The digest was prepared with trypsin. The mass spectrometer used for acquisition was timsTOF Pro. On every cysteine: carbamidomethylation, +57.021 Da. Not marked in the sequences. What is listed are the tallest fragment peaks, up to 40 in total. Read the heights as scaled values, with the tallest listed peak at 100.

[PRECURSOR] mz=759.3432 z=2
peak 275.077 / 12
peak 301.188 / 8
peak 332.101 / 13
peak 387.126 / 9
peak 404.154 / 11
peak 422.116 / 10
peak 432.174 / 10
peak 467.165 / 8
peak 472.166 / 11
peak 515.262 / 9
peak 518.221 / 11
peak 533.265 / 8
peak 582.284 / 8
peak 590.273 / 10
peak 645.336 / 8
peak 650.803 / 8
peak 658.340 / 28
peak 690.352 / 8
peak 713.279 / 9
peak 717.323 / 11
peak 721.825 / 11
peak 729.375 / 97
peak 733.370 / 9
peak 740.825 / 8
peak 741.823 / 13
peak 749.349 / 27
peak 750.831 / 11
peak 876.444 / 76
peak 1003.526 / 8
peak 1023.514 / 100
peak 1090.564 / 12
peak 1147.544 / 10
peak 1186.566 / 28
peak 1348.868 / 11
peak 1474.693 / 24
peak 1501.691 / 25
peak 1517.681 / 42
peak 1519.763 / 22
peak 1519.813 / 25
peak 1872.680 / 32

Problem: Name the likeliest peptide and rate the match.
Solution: GNCYFFAEVEGPK
Posterior probability: 99%

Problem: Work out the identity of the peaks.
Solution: 301.19 = y(3), 332.10 = b(3), 658.34 = y(6), 721.83 = y(12)-H2O++, 729.38 = y(7), 750.83 = precursor-NH3++, 876.44 = y(8), 1023.51 = y(9), 1186.57 = y(10)